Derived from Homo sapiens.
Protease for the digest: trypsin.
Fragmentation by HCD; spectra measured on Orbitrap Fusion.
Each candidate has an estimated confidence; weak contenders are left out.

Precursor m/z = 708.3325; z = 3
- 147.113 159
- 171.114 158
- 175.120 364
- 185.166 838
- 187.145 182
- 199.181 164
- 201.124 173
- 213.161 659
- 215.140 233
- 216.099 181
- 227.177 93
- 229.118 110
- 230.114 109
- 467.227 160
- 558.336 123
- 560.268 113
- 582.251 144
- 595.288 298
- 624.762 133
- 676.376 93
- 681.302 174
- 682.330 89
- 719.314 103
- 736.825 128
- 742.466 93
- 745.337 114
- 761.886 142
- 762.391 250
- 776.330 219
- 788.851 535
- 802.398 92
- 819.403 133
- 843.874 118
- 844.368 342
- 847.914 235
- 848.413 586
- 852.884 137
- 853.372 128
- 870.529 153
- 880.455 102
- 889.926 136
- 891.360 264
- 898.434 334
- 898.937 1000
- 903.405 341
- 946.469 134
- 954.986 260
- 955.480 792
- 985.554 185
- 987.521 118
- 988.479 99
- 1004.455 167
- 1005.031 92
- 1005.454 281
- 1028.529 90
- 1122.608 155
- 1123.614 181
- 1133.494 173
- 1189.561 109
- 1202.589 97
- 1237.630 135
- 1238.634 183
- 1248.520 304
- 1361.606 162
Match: LGFTQSQIDEIDH(cam)DYER [low, 60%]; alternatively LGFTQSQIDEID(cam)HDYER [very low, 15%]; alternatively anything else [very low, 25%]
Precursor neutral mass: 2121.976 Da
Fragment ions (first sequence):
| m/z | ion |
|---|---|
| 171.114 | b2 |
| 175.120 | y1 |
| 467.227 | y3 |
| 582.251 | y4 |
| 624.762 | y9²⁺ |
| 681.302 | y10²⁺ |
| 736.825 | y11-NH3²⁺ |
| 745.337 | y11²⁺ |
| 762.391 | b7 |
| 776.330 | y5 |
| 788.851 | y12²⁺ |
| 843.874 | y13-H2O²⁺ |
| 844.368 | y13-NH3²⁺ |
| 852.884 | y13²⁺ |
| 891.360 | y6 |
| 903.405 | y14²⁺ |
| 1004.455 | y7 |
| 1005.454 | y16²⁺ |
| 1133.494 | y8 |
| 1248.520 | y9 |
| 1361.606 | y10 |